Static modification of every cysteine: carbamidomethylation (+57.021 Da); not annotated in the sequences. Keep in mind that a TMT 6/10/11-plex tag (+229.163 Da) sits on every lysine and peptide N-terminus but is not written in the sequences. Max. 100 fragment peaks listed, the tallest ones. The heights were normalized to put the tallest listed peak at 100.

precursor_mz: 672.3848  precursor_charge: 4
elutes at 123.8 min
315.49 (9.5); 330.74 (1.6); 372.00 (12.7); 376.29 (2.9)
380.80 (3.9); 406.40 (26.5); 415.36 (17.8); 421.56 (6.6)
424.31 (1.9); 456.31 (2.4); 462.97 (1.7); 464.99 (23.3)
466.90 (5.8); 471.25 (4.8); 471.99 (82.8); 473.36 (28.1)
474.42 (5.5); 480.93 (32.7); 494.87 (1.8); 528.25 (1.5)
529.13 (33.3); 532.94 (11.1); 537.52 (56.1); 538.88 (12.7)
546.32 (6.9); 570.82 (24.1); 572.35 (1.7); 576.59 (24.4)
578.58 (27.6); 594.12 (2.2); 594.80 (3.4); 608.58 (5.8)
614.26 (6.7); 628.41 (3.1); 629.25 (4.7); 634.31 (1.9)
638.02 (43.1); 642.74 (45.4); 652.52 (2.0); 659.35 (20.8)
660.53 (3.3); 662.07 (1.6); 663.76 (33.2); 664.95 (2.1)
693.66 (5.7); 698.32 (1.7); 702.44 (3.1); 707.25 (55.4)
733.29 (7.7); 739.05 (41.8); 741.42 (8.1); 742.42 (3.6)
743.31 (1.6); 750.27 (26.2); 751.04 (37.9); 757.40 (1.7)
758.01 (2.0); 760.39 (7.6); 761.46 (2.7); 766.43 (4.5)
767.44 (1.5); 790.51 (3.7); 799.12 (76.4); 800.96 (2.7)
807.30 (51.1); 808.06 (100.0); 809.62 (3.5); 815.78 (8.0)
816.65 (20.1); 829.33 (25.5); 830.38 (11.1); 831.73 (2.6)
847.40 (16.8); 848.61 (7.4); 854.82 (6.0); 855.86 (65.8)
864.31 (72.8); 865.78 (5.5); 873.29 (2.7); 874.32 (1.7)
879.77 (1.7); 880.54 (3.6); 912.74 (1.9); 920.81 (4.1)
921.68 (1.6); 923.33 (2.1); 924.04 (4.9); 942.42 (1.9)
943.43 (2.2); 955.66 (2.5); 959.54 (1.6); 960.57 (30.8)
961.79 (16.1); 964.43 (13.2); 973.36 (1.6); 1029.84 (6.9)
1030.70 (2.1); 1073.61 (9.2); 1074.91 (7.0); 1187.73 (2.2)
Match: NSDITSIINSEQVQSVLRPK
Match confidence: firm
Modifications: only the fixed ones; Formula: C110[13C]8H202N30[15N]2O38; Calculated monoisotopic mass: 2685.5067 Da; Mass error: +1.3 ppm; Protein's organism: Paratrimastix pyriformis; Observed mass: 2685.510 Da; Specificity: one end was not made by the enzyme; Residues whose order the peaks leave open: N1-D3, S15-V16
Ion assignments:
471.99: y10^3
864.31: y13^2
707.25: y10^2
807.30: y12^2 or b13-18^2
638.02: b10^2
529.13: y7^2 or b3-17
960.57: b7
473.36: y2
578.58: y8^2
750.27: y11^2
829.33: b6-18
576.59: y13^3
464.99: y6^2
659.35: b4
847.40: b6
538.88: y12^3
372.00: y4^2
830.38: b6-18 M+1
315.49: y3^2
1073.61: b8
741.42: y11-18^2
815.78: b13^2
760.39: b5
546.32: b3
474.42: y2 M+1
766.43: b12^2
920.81: y14^2
660.53: b4 M+1
702.44: b11^2
376.29: y1
761.46: b5 M+1
1187.73: b9

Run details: Derived from Paratrimastix pyriformis. The sample: material: cells; tmt channels: differential centrifugation subcellular fractions (LOPIT). Cleaved with trypsin. Peptides were fragmented with CID and the spectra were recorded on Orbitrap Fusion. Expect fragment mass errors of up to 0.5 m/z.